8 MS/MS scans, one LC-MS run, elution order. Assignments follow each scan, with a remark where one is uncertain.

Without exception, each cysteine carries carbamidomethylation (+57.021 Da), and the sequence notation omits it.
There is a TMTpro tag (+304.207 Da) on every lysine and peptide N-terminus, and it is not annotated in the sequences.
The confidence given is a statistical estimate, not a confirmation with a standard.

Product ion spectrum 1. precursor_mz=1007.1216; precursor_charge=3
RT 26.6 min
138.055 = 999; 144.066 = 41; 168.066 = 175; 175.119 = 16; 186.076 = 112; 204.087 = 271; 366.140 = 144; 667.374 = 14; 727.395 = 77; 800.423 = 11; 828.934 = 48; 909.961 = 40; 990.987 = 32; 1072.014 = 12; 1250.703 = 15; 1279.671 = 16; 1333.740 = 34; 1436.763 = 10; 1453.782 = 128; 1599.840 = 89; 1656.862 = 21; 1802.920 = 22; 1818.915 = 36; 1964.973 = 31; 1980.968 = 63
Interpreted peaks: no assignments
Interpretation: none found

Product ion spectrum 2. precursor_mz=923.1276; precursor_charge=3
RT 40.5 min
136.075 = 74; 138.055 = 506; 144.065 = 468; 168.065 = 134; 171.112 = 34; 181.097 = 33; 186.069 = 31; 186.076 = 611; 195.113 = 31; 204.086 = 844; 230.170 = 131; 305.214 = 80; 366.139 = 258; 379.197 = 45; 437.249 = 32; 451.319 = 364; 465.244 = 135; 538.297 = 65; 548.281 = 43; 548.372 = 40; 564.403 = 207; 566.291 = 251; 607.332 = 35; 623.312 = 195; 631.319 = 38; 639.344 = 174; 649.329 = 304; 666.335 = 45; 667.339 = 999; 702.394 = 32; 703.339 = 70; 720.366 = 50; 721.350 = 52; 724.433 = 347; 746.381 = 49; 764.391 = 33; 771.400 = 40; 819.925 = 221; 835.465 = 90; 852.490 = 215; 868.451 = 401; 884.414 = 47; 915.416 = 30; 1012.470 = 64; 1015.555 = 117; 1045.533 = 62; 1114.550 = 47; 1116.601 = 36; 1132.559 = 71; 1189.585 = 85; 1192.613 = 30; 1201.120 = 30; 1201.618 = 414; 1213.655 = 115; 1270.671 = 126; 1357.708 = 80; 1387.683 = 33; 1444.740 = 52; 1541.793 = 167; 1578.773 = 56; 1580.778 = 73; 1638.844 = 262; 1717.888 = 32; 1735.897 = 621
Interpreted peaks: y1 +K 451.319, y2 +L 564.403, y3 +C 724.433, y4 +Q 852.490, y5 +Y 1015.555, y6 +T 1116.601, y7 +P 1213.655, y7 2+ 607.332, y8 +G 1270.671, y9 +S 1357.708, y10 +S 1444.740, y11 +P 1541.793, y11 2+ 771.400, y12 +P 1638.844, y12 2+ 819.925, y13 +P 1735.897, y13 2+ 868.451, b1 +C 465.244, b2 +T 566.291, b3 +T 667.339, b4 +P 764.391, b7 +PPS 1045.533, b8 +S 1132.559, b9 +G 1189.585, b11 +PT 1387.683, y4-NH3 835.465, y13-H2O 1717.888, b2-H2O 548.281, b3-H2O 649.329, b4-H2O 746.381, b8-H2O 1114.550, a1 437.249, a2 538.297, a3 639.344, HexNAc fragment 138.055, HexNAc fragment 144.065, HexNAc-2H2O 168.065, HexNAc-H2O 186.076, HexNAc 204.086, HexHexNAc 366.139, Y0 2+ 1201.618, int PP 195.113, int PPPS 379.197, Imm-Y 136.075, intact tag 305.214
Interpretation: CTTPPPSSGPTYQCLK, carrying O-linked sugar of composition HexNAc1Hex1 (+365.132 Da) at an undetermined site
Posterior probability: 0.90

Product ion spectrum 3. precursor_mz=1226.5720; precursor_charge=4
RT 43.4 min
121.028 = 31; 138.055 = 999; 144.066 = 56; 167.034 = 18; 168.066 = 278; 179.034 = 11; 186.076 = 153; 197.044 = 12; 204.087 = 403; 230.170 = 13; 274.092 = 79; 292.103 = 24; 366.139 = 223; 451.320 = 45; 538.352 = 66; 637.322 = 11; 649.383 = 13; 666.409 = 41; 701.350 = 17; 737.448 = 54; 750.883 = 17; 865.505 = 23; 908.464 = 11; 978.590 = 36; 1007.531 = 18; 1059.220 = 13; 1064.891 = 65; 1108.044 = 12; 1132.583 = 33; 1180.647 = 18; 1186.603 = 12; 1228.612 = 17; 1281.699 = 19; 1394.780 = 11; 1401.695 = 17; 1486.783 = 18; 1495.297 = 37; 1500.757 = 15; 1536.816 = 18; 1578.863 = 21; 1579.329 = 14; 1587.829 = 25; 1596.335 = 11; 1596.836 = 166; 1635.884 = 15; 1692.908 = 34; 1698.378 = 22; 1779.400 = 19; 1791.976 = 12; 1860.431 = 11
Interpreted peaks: y1 +K 451.320, y2 +S 538.352, y3 +Q 666.409, y4 +A 737.448, y5 +Q 865.505, y6 +L 978.590, y8 +SD 1180.647, y9 +T 1281.699, y10 +L 1394.780, y12 +PS 1578.863, y13 +G 1635.884, y14 +G 1692.908, y15 +V 1791.976, y3-NH3 649.383, HexNAc fragment 138.055, HexNAc fragment 144.066, HexNAc-2H2O 168.066, HexNAc-H2O 186.076, HexNAc 204.087, NeuAc-H2O 274.092, NeuAc 292.103, HexHexNAc 366.139, Y1 3+ 1064.891, Y2 3+ 1132.583, Y3 3+ 1186.603, Y0 2+ 1495.297, Y1 2+ 1596.836, Y2 2+ 1698.378, Y3 2+ 1779.400, Y4 2+ 1860.431
Interpretation: NN(HexNAc4Hex5NeuAc1)ATVHEQVGGPSLTSDLQAQSK
Posterior probability: 0.90
Calculated mass: 4902.2532 Da
Explained intensity: 90%
Bonds covered: 13 of 22

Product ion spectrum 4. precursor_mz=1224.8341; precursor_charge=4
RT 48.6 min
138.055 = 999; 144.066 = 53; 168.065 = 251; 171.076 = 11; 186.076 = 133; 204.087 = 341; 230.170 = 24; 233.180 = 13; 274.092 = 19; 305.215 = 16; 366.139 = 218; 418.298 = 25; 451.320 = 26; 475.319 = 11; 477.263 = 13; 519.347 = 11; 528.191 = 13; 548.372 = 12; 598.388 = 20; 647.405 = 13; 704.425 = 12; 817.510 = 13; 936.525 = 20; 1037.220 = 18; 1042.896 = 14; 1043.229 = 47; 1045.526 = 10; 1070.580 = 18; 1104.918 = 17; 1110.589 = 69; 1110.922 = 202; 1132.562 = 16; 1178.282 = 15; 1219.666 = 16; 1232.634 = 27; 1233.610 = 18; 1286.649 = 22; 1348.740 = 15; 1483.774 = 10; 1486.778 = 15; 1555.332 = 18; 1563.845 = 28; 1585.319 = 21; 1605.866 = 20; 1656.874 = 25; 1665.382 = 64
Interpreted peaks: y1 +K 451.320, y2 +F 598.388, y6 1045.526, y7 +S 1132.562, y8 +T 1233.610, b1 +L 418.298, b2 +T 519.347, b3 +Q 647.405, b4 +G 704.425, b5 +I 817.510, b8 +CLE 1219.666, HexNAc fragment 138.055, HexNAc fragment 144.066, HexNAc-2H2O 168.065, HexNAc-H2O 186.076, HexNAc 204.087, HexHexNAc 366.139, Hex2HexNAc 528.191, Y0 3+ 1042.896, Y1 3+ 1110.589, Y2 3+ 1178.282, Y0 2+ 1563.845, Y1 2+ 1665.382, intact tag 305.215, Y0 3+ 13C 1043.229, Y1 3+ 13C 1110.922
Interpretation: LTQGICLEQNKTSSCAEFK carrying about 1769 Da of N-glycan of unsettled composition, taking the precursor as the M+1 isotope peak
Posterior probability: 0.90

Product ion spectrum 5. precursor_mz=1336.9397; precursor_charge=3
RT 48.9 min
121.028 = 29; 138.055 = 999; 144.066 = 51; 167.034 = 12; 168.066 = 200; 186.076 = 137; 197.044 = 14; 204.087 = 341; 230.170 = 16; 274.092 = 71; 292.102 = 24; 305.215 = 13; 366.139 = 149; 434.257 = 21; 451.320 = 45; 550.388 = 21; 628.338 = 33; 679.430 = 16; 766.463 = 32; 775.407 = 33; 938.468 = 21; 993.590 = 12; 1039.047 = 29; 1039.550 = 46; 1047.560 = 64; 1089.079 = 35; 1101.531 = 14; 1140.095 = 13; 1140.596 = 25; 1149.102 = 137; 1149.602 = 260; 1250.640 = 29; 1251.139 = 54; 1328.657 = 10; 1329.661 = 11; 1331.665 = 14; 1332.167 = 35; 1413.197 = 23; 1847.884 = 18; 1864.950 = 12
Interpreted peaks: y1 +K 451.320, y2 +V 550.388, y3 +E 679.430, y4 +S 766.463, y6 +NI 993.590, b1 +E 434.257, b3 +GH 628.338, b4 +F 775.407, b5 +Y 938.468, b6 +Y 1101.531, b8 +NI 1328.657, HexNAc fragment 138.055, HexNAc fragment 144.066, HexNAc-2H2O 168.066, HexNAc-H2O 186.076, HexNAc 204.087, NeuAc-H2O 274.092, NeuAc 292.102, HexHexNAc 366.139, Y0 2+ 1047.560, Y1 2+ 1149.102, Y2 2+ 1250.640, Y3 2+ 1331.665, intact tag 305.215, Y1 2+ 13C 1149.602, Y2 2+ 13C 1251.139, b8 13C 1329.661, Y3 2+ 13C 1332.167
Interpretation: EGHFYYN(HexNAc4Hex5NeuAc1)ISEVK selected as M+1
Posterior probability: 0.90
Calculated mass: 4006.7849 Da
Explained intensity: 91%
Bonds covered: 9 of 11

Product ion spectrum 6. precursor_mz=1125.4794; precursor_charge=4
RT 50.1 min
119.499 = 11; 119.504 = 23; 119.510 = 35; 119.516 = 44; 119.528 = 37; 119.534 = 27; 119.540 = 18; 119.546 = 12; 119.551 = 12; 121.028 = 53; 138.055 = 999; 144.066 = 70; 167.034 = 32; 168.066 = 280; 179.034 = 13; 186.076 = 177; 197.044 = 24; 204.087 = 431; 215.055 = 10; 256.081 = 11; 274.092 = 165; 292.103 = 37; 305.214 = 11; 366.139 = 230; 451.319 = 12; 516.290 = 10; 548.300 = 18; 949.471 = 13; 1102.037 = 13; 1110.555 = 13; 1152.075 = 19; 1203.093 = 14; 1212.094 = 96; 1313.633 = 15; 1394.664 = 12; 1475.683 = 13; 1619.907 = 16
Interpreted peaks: y4 516.290, b2 +QD 548.300, b5 +QCI 949.471, HexNAc fragment 138.055, HexNAc fragment 144.066, HexNAc-2H2O 168.066, HexNAc-H2O 186.076, HexNAc 204.087, NeuAc-H2O 274.092, NeuAc 292.103, HexHexNAc 366.139, Y0 2+ 1110.555, Y1 2+ 1212.094, Y2 2+ 1313.633, Y3 2+ 1394.664, Y4 2+ 1475.683, intact tag 305.214
Interpretation: QDQCIYN(HexNAc5Hex6NeuAc1)TTYLNVQR
Posterior probability: 0.90
Calculated mass: 4497.9058 Da
Explained intensity: 86%
Bonds covered: 3 of 14

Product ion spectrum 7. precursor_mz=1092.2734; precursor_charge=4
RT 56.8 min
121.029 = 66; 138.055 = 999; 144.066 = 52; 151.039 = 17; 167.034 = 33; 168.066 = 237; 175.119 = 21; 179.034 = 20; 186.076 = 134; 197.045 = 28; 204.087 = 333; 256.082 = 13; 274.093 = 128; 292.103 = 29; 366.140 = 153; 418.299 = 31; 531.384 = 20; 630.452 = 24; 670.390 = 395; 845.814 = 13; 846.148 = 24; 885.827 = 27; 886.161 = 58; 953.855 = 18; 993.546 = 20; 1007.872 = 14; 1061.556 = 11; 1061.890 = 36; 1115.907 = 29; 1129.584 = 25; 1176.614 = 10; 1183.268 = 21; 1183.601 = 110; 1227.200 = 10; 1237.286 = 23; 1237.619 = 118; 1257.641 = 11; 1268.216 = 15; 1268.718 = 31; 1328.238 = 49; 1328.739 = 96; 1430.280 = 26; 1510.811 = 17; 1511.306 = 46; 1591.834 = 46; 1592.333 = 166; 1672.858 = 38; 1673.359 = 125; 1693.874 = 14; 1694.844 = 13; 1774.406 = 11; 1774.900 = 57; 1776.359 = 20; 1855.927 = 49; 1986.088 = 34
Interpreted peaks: y1 +R 175.119, y6 670.390, b1 +I 418.299, b2 +I 531.384, b3 +V 630.452, HexNAc fragment 138.055, HexNAc fragment 144.066, HexNAc-2H2O 168.066, HexNAc-H2O 186.076, HexNAc 204.087, NeuAc-H2O 274.093, NeuAc 292.103, HexHexNAc 366.140, Y1 3+ 885.827, Y4 3+ 1061.556, Y1 2+ 1328.238, Y3 2+ 1510.811, Y4 2+ 1591.834, Y5 2+ 1672.858, Y1 3+ 13C 886.161, Y4 3+ 13C 1061.890, Y1 2+ 13C 1328.739, Y3 2+ 13C 1511.306, Y4 2+ 13C 1592.333, Y5 2+ 13C 1673.359
Interpretation: IIVPLNNREN(HexNAc4Hex5NeuAc1)ISDPTSPLR
Posterior probability: 0.90
Calculated mass: 4365.0540 Da
Explained intensity: 79%
Bonds covered: 5 of 18

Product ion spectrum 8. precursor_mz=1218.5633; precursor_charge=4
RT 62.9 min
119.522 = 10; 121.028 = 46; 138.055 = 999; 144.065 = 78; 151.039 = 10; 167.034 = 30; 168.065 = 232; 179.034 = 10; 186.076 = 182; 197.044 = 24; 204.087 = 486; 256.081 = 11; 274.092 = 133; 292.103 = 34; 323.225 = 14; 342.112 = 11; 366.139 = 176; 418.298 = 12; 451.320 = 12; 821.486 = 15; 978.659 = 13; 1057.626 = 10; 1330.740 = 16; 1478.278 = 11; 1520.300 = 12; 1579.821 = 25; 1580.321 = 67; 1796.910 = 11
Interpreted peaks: no assignments
Interpretation: none found

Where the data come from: The sample originates from Homo sapiens. Conditions of this sample: material: aortic valve leaflet; extract: guanidine HCl extract, glycopeptide enriched (HILIC-Z); multiplexed groups: control valve, noncalcified and calcified regions of diseased valve, pooled reference. The digesting enzyme was trypsin. Which instrument and fragmentation? Orbitrap Ascend and HCD.